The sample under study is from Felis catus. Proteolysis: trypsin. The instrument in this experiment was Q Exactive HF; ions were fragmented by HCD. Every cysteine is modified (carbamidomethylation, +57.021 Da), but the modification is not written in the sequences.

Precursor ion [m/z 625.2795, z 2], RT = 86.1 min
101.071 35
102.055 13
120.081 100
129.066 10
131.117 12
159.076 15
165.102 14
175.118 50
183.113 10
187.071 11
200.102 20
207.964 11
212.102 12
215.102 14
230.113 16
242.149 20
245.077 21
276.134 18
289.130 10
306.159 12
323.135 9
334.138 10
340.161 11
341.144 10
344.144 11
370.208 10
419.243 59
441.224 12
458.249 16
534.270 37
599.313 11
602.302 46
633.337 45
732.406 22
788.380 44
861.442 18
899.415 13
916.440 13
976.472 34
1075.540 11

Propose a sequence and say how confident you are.
DAFQWGSPWR
Assignment confidence: 90%

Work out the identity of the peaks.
[(175.118, "y(1)"), (458.249, "y(3)"), (602.302, "y(5)"), (788.380, "y(6)"), (916.440, "y(7)"), (187.071, "b(2)"), (334.138, "b(3)"), (441.224, "y(3)-NH3"), (899.415, "y(7)-NH3"), (159.076, "a(2)"), (101.071, "Imm-Q"), (120.081, "Imm-F")]
Apparently also in the isolation window: LQQTQAQVDEVVDIMR/3 at m/z 624.99, with b(2) 242.149, y(2) 306.159, b(3) 370.208, y(3) 419.243, y(4) 534.270, b(5) 599.313, y(5) 633.337, y(6) 732.406, y(7) 861.442, y(8) 976.472, y(9) 1075.540